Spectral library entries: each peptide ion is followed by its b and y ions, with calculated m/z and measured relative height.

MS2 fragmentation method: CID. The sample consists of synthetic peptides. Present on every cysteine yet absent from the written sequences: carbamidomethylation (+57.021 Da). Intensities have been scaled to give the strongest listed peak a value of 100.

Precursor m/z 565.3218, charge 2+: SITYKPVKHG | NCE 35
201.1234	6 (b2),
213.0982	63 (y2),
302.1711	13 (b3),
341.1932	7 (y3),
440.2616	4 (y4),
465.2344	100 (b4),
521.8058	17 (y9^2),
527.8058	63 (b9^2),
537.3143	57 (y5),
593.3293	6 (b5),
665.4093	24 (y6),
789.4505	11 (b7),
828.4727	13 (y7),
917.5455	80 (b8),
929.5203	39 (y8)

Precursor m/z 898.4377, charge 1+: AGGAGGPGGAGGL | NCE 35
371.1674	1 (b6),
374.2034	2 (y5),
525.2416	8 (b8),
528.2776	100 (y7),
582.2631	9 (b9),
585.2991	65 (y8),
642.3206	91 (y9),
653.3002	47 (b10),
710.3217	18 (b11),
713.3577	20 (y10),
767.3431	23 (b12),
770.3792	54 (y11),
827.4006	5 (y12)

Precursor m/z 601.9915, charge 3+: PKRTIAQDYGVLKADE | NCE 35
226.1550	2 (b2),
242.1555	6 (b4^2),
263.0874	6 (y2),
298.6976	4 (b5^2),
334.1245	12 (y3),
366.2003	4 (y7^2),
382.2561	2 (b3),
398.2454	35 (b7^2),
447.7320	19 (y8^2),
455.7589	79 (b8^2),
462.2195	23 (y4),
483.3038	4 (b4),
505.2455	4 (y9^2),
537.2905	100 (b9^2),
565.8013	52 (b10^2),
569.2748	42 (y10^2),
575.3035	87 (y5),
615.3355	35 (b11^2),
661.3353	4 (y12^2),
667.4250	37 (b6),
671.8775	54 (b12^2),
674.3719	27 (y6),
711.8592	4 (y13^2),
731.3934	100 (y7),
735.9250	23 (b13^2),
771.4435	29 (b14^2),
789.9097	12 (y14^2),
795.4835	17 (b7),
828.9570	85 (b15^2),
853.9572	10 (y15^2),
894.4567	46 (y8),
910.5105	13 (b8),
1009.4836	19 (y9),
1137.5422	4 (y10)

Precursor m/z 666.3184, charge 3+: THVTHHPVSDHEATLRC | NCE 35
239.1139	13 (b2),
335.1496	4 (y2),
338.1823	11 (b3),
443.7136	8 (y7^2),
448.2337	1 (y3),
501.2271	2 (y8^2),
544.7431	4 (y9^2),
549.2814	4 (y4),
556.2676	9 (b10^2),
576.2889	4 (b5),
594.2773	3 (y10^2),
620.3185	29 (y5),
624.7971	11 (b11^2),
642.8037	29 (y11^2),
689.3184	9 (b12^2),
711.3331	24 (y12^2),
713.3478	13 (b6),
724.8369	2 (b13^2),
749.3610	14 (y6),
775.3608	1 (b14^2),
779.8626	10 (y13^2),
810.4006	2 (b7),
830.3865	41 (y14^2),
831.9028	8 (b15^2),
879.9207	100 (y15^2),
886.4200	10 (y7),
1001.4469	2 (y8),
1088.4789	6 (y9),
1111.5280	4 (b10),
1284.6001	7 (y11)

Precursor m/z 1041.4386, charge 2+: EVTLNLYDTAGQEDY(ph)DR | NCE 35
330.1660	2 (b3),
443.2500	3 (b4),
533.1755	6 (y3),
557.2930	5 (b5),
625.2220	2 (y10^2),
648.2025	20 (y4),
670.3770	11 (b6),
706.7537	1 (y11^2),
763.2958	3 (y12^2),
777.2451	15 (y5),
820.3173	7 (y13^2),
833.4404	11 (b7),
876.8593	12 (y14^2),
905.3036	5 (y6),
927.3831	25 (y15^2),
948.4673	15 (b8),
962.3251	100 (y7),
976.9173	5 (y16^2),
1033.3623	26 (y8),
1049.5150	1 (b9),
1120.5521	15 (b10),
1134.4099	45 (y9),
1177.5735	4 (b11),
1249.4369	80 (y10),
1305.6321	13 (b12),
1412.5002	69 (y11),
1434.6747	5 (b13),
1525.5842	25 (y12),
1549.7017	5 (b14),
1639.6272	28 (y13),
1752.7113	2 (y14),
1792.7313	2 (b15),
1907.7583	4 (b16)

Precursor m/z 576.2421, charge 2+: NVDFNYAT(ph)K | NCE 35
214.1186	24 (b2),
328.1268	2 (y2),
329.1456	5 (b3),
399.1639	3 (y3),
412.1729	1 (y6^2),
469.6864	1 (y7^2),
476.2140	6 (b4),
519.2206	14 (y8^2),
562.2272	5 (y4),
590.2569	1 (b5),
676.2702	9 (y5),
753.3203	2 (b6),
823.3386	13 (y6),
824.3574	7 (b7),
938.3655	100 (y7)

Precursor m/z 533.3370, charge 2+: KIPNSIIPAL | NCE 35
203.1390	1 (y2),
242.1863	3 (b2),
300.1918	62 (y3),
327.2027	4 (b6^2),
413.2758	8 (y4),
432.2711	5 (b8^2),
467.7896	39 (b9^2),
653.3981	8 (b6),
766.4822	100 (b7),
824.4876	12 (y8),
934.5720	16 (b9)

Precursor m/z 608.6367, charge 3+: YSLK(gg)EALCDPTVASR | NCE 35
175.1190	3 (y1),
251.1026	9 (b2),
262.1510	7 (y2),
267.1557	2 (y5^2),
315.6821	45 (y6^2),
333.1881	24 (y3),
364.1867	13 (b3),
373.1956	17 (y7^2),
432.2565	22 (y4),
453.2109	26 (y8^2),
460.2478	25 (b7^2),
509.7529	27 (y9^2),
533.3042	31 (y5),
540.2631	21 (b8^2),
545.2715	15 (y10^2),
597.7766	100 (b9^2),
609.7928	3 (y11^2),
630.3569	97 (y6),
646.3030	7 (b10^2),
696.8268	48 (b11^2),
730.8618	71 (y12^2),
735.3672	15 (b5),
745.3839	79 (y7),
746.3610	32 (b12^2),
781.8796	31 (b13^2),
787.4037	76 (y13^2),
806.4043	41 (b6),
825.3956	11 (b14^2),
830.9198	17 (y14^2),
905.4146	32 (y8),
919.4883	34 (b7),
1018.4986	2 (y9),
1079.5190	7 (b8),
1089.5358	4 (y10),
1194.5459	21 (b9),
1491.7148	1 (b12)

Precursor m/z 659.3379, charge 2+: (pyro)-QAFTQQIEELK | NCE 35
260.1969	19 (y2),
330.1448	8 (b3),
380.2160	1 (y6^2),
389.2395	38 (y3),
431.1925	43 (b4),
444.2453	4 (y7^2),
494.7691	49 (y8^2),
518.2820	86 (y4),
559.2511	40 (b5),
568.3033	67 (y9^2),
603.8219	10 (y10^2),
631.3661	73 (y5),
687.3097	39 (b6),
759.4247	100 (y6),
800.3937	97 (b7),
887.4833	45 (y7),
929.4363	38 (b8),
988.5309	13 (y8),
1058.4789	36 (b9),
1171.5630	76 (b10)